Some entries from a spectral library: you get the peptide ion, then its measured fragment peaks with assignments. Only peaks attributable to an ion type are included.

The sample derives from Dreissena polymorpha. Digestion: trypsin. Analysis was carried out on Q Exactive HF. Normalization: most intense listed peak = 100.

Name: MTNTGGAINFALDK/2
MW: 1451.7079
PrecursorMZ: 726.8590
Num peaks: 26
104.0531 71 imm M
120.0810 81 imm F
129.1023 100 y1-H2O
130.0867 46 y1-NH3
147.1126 68 y1
188.1033 20 internal TN-CO
198.0872 16 internal TN-H2O
205.1008 77 a2
215.0852 30 b2-H2O
216.0977 71 internal TN
228.1351 11 internal IN
233.0955 55 b2
262.1412 45 y2
329.1251 13 b3-H2O
375.2232 37 y3
430.1768 12 b4-H2O
446.2564 44 y4
593.3309 34 y5
707.3691 66 y6
820.4563 43 y7
891.5089 13 y8
948.5142 45 y9
1005.5276 94 y10
1106.5847 42 y11
1203.6136 12 y12-NH3
1220.6392 12 y12
Probability: 99%